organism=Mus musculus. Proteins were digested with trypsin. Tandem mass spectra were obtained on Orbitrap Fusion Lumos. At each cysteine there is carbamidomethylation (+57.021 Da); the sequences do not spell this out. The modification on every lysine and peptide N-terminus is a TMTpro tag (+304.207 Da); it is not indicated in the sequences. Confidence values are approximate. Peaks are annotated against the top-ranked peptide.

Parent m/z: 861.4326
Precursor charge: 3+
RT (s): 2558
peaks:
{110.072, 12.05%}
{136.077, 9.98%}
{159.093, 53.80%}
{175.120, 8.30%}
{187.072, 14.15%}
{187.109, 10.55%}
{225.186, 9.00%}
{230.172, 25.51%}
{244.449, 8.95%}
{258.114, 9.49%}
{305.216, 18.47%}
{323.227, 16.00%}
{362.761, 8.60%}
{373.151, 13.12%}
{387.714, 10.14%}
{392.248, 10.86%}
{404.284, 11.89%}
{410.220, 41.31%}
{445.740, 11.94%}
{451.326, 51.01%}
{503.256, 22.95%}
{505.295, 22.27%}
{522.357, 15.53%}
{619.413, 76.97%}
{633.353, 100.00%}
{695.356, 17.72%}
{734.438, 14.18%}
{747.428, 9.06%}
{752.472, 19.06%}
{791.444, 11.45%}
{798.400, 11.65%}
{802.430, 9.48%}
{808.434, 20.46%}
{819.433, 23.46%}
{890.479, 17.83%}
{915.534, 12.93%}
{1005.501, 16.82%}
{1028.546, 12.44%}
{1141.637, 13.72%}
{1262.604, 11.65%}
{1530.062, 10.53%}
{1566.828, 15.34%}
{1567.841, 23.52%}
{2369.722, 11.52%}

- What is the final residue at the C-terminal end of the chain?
  Lysine (K)

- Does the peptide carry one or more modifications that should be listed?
  No modification to report.

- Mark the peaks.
  y1 +K 451.326, y2 +A 522.357, y3 +P 619.413, y4 +D 734.438, b2 +AE 505.295, b3 +Q 633.353, b4 +W 819.433, b5 +A 890.479, b6 +D 1005.501, b9 +AAD 1262.604, a4 791.444, AD internal 187.072, VS internal 187.109, WAD internal 373.151, imm W 159.093, cleaved tag 305.216

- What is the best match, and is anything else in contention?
  AEQWADAADVSVADDDPAK, probable
Probably co-isolated: SSSEIYGLMK, 2+, precursor 861.99. Ions: b4 695.356, y4 752.472, b5 808.434, y5 915.534